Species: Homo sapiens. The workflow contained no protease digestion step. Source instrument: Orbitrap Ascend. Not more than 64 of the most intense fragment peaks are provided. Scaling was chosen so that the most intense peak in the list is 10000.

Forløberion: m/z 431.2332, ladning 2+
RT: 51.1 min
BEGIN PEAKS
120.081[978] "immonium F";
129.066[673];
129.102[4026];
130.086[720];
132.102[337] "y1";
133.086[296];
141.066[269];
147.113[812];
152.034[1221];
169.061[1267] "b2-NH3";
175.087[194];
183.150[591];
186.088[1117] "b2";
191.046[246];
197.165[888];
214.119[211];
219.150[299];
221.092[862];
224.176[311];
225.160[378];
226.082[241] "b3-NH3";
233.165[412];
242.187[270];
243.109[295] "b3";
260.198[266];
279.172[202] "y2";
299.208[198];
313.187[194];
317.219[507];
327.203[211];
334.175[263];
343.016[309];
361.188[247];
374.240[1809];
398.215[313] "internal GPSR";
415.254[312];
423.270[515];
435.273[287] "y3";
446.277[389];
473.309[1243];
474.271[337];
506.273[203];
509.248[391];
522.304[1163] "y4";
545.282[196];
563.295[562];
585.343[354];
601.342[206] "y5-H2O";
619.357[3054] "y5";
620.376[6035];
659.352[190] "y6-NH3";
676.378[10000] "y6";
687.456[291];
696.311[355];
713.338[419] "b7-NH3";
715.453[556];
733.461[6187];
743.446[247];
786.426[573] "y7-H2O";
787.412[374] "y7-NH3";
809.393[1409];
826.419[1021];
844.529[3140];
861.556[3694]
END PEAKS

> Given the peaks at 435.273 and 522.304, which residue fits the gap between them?
The spacing of 87.031 matches serine (S), whose residue mass is 87.032.

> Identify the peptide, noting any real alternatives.
GQGPSRFI (almost certain, 99%)

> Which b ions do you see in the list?
b2 and b3.

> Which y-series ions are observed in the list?
y1, y2, y3, y4, y5 and y6.

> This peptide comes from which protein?
Sestrin-1 (SESN1, Q9Y6P5), residues 45 to 52.